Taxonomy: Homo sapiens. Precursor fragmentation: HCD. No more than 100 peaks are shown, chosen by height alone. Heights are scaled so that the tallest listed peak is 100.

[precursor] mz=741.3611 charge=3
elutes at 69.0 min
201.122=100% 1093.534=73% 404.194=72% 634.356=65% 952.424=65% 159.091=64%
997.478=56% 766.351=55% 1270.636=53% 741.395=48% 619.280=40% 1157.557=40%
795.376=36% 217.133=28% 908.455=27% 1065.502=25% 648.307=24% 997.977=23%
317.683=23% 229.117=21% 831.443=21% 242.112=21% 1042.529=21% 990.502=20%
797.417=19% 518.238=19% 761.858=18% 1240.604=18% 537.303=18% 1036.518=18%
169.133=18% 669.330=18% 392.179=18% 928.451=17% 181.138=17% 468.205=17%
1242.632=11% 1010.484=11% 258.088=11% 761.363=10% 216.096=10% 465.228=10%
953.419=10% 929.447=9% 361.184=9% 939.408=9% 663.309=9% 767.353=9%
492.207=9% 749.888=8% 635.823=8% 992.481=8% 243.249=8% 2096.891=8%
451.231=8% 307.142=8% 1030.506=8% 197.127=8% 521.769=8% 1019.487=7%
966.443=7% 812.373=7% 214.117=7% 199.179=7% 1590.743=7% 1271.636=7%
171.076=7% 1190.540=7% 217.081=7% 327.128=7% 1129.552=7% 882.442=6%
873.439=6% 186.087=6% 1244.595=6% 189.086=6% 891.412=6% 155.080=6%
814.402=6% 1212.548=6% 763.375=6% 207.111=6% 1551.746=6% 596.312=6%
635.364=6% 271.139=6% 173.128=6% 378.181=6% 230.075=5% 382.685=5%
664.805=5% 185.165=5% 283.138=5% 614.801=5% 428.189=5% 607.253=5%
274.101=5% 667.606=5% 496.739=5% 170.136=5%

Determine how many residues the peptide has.
It contains 18 residues.

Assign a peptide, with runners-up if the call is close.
{"DLPNRPETSFLWFTNPC[Carbamidomethyl]K": "near certain, 99%"}

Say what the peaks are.
imm W	159.09
int(TS-H2O)	171.08
int(TS)	189.09
a2	201.12
int(TN)	216.10
b2	229.12
int(PC[Carbamidomethyl])	258.09
y2	307.14
y3	404.19
y7-NH3 2+	468.21
b9-H2O 2+	496.74
y4	518.24
b5	596.31
y5	619.28
b11 2+	635.82
y6	766.35
y6 isotope	767.35
y7	952.42
y7 isotope	953.42
b9-H2O	992.48
y16 2+	997.48
y16 2+ isotope	997.98
b9	1010.48
y8	1065.50
a10	1129.55
b10	1157.56
b11	1270.64
b11 isotope	1271.64

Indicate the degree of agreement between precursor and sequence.
Theory gives m/z 741.3615; the error is then -0.5 ppm.

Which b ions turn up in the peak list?
b2, b5, b9, b10 and b11.

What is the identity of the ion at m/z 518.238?
Identity of m/z 518.238: y4 - the last 4 residues (NPCK), charge 1+.

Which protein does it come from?
Myoferlin (MYOF, Q9NZM1), residues 1997 to 2014.